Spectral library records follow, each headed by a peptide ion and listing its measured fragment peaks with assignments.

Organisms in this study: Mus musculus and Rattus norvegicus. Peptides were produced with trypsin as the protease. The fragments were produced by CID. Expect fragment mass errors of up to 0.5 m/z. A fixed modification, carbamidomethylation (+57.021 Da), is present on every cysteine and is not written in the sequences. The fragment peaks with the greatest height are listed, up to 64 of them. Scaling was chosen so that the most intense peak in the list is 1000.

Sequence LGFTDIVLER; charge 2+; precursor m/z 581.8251
175.08 ... 39 y1
249.15 ... 32
273.10 ... 58
304.16 ... 132 y2
318.15 ... 55 b3
364.16 ... 29
373.41 ... 31
401.28 ... 65 b4-H2O
414.32 ... 34
417.24 ... 454 y3
419.30 ... 52 b4
449.28 ... 42
453.26 ... 30
471.38 ... 30
477.30 ... 38
487.75 ... 394 y8-H2O^2
488.35 ... 40
494.46 ... 29
496.78 ... 265 y8^2
498.22 ... 77 y4-H2O
516.30 ... 1000 y4
522.46 ... 55
531.58 ... 97
534.22 ... 190 b5
543.84 ... 36
547.46 ... 42
548.40 ... 36
550.68 ... 39
555.40 ... 55
601.41 ... 45
602.43 ... 32
609.67 ... 43
619.42 ... 49
620.35 ... 29
622.34 ... 90
623.45 ... 33
629.40 ... 494 y5
647.36 ... 152 b6
673.56 ... 34
675.92 ... 38
692.11 ... 39
693.06 ... 31
697.83 ... 39
699.53 ... 129
700.38 ... 43
703.61 ... 36
708.51 ... 77
710.61 ... 36
718.29 ... 53
728.38 ... 106 b7-H2O
732.44 ... 30
736.39 ... 33
737.24 ... 42
744.43 ... 619 y6
745.56 ... 29 y6+i
746.39 ... 145 b7
845.45 ... 680 y7
846.19 ... 49
859.47 ... 103 b8
974.55 ... 41 y8-H2O
988.59 ... 63 b9
992.60 ... 180 y8
1031.58 ... 49 y9-H2O
1049.60 ... 218 y9
Est. probability: 0.99

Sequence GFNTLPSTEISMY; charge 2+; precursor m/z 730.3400
400.23 ... 16
420.30 ... 32 b4
470.28 ... 38
487.55 ... 34
488.37 ... 26
498.27 ... 28
505.34 ... 47 a5
515.27 ... 251 b5-H2O
516.26 ... 74
533.31 ... 266 b5
549.42 ... 17
594.60 ... 16
612.61 ... 22
613.35 ... 22 b6-NH3
615.40 ... 31
621.73 ... 18
630.72 ... 47
642.45 ... 31 y5
658.31 ... 20
662.28 ... 23
664.50 ... 74
671.83 ... 19
673.32 ... 26
685.74 ... 25
693.59 ... 24
695.06 ... 26
696.57 ... 22
699.78 ... 28
701.42 ... 18
703.49 ... 31
704.21 ... 21
746.26 ... 24
758.93 ... 19
779.00 ... 17
789.82 ... 15
806.49 ... 21
808.55 ... 19
811.82 ... 29
812.64 ... 27
814.86 ... 27
815.69 ... 17
818.51 ... 16
826.33 ... 17
830.47 ... 22 y7
835.52 ... 20
841.49 ... 16
857.82 ... 15
859.84 ... 15
869.58 ... 22
872.34 ... 22
882.30 ... 18
889.53 ... 34
890.79 ... 22
896.25 ... 22
901.83 ... 22
902.88 ... 26
909.66 ... 21
927.46 ... 1000 y8
947.60 ... 33 b9
979.89 ... 20
996.84 ... 38
1040.68 ... 22 y9
1060.51 ... 37 b10
1129.67 ... 23 b11-H2O
Est. probability: 0.99